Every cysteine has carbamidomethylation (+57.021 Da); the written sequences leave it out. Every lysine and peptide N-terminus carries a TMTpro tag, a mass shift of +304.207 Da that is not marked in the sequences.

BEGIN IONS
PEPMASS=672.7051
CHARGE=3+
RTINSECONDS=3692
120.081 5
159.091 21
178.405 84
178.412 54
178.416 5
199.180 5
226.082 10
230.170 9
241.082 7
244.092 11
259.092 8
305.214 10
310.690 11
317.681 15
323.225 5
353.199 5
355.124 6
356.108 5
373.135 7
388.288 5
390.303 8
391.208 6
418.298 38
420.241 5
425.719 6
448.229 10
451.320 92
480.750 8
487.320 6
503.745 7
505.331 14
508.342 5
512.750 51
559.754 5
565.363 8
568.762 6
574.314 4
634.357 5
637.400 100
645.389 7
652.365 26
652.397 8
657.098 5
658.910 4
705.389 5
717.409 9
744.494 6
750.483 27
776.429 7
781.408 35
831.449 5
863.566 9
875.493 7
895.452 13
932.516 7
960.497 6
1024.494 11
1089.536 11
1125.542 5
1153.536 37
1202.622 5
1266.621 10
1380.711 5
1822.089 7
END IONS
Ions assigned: y1 = 451.320, y2 = 637.400, y3 = 750.483, y4 = 863.566, b1 = 418.298, b2 = 505.331, b3 = 652.365, b4 = 781.408, b5 = 895.452, b6 = 1024.494, b7 = 1153.536, b8 = 1266.621, y2-NH3++ = 310.690, b2-H2O = 487.320, b3-H2O = 634.357, b4-CH4SO = 717.409, b5-CH4SO = 831.449, b6-CH4SO = 960.497, b7-CH4SO = 1089.536, b8-CH4SO = 1202.622, a1 = 390.303, a7 = 1125.542, internal EN-H2O = 226.082, internal EE-H2O = 241.082, internal EN = 244.092, internal EE = 259.092, internal ENE-H2O = 355.124, internal ENE = 373.135, immonium W = 159.091, tag ion = 305.214
Peptide call: LSM[Oxidation]ENEELLWK
Estimated probability: 0.99
Modified residues: oxidation on M3
Molecular formula: C78[13C]14H148N16[15N]4O27S
Monoisotopic mass: 2015.0895 Da
Bonds covered: 10 of 10
From protein: Microtubule-associated tumor suppressor 1 (MTUS1, Q9ULD2)
Taxon: Homo sapiens
Observed mass: 2015.093 Da
Residues whose order the peaks leave open: none

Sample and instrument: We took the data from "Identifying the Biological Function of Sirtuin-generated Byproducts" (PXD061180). The material is from Homo sapiens. The sample: strain: HCT116; material: cell lysate; extract: soluble fraction after 48-58 °C heat gradient; multiplexed treatments: water control, O-acetyl-ADP-ribose, ADP-ribose, nicotinamide, NAD, AMP (1 mM each). Protein cleavage by trypsin. Spectra were recorded on Orbitrap Fusion Lumos using HCD fragmentation.